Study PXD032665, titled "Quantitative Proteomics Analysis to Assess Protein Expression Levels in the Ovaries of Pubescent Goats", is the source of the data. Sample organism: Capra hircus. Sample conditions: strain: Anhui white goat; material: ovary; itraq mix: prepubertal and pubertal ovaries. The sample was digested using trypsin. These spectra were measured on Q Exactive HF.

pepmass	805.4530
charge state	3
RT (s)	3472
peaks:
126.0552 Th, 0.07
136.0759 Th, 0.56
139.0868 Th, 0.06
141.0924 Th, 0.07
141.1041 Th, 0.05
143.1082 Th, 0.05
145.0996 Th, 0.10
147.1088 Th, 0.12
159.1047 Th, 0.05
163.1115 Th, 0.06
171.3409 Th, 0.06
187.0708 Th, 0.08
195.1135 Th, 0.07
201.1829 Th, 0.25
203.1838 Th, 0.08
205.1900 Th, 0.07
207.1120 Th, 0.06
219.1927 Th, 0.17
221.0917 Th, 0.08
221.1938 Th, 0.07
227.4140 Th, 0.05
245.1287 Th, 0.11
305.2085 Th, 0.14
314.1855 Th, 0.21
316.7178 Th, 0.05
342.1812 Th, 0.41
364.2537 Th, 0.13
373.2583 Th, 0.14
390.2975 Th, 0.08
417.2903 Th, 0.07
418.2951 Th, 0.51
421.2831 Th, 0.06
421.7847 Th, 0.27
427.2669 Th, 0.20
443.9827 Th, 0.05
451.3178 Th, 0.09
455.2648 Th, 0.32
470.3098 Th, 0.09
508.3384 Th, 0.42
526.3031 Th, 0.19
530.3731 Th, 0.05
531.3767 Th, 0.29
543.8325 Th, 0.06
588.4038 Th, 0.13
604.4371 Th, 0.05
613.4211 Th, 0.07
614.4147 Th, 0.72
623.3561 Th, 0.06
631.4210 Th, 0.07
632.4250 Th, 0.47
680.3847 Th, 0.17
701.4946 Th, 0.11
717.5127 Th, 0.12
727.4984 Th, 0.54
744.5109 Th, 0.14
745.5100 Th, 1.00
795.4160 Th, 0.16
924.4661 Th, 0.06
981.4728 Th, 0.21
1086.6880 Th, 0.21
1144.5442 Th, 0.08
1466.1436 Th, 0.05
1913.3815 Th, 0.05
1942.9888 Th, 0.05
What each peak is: 451.3178 = y1, 508.3384 = y2, 623.3561 = y3, 680.3847 = y4, 795.4160 = y5, 924.4661 = y6, 981.4728 = y7, 1144.5442 = y8, 418.2951 = b1, 531.3767 = b2, 632.4250 = b3, 745.5100 = b4, 1086.6880 = b7, 614.4147 = b3-H2O, 727.4984 = b4-H2O, 390.2975 = a1, 604.4371 = a3, 717.5127 = a4, 187.0708 = internal GE, 195.1135 = internal PP, 221.0917 = internal YG, 245.1287 = internal PF, 342.1812 = internal PPF, 455.2648 = internal IPPF, 526.3031 = internal PPFLA, 136.0759 = Imm-Y
Best hit: [iTRAQ8plex]-IITIPPFLAYGEDGDGK[iTRAQ8plex] (confident)
Mods: an iTRAQ 8-plex tag on the N-terminus and an iTRAQ 8-plex tag on K17; Calculated monoisotopic mass: 2413.3354 Da; Error: +0.7 ppm; Matched intensity: 66%; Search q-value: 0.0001; Precursor neutral mass: 2413.337 Da; Stretches of unproven order: P5-F7, L8-A9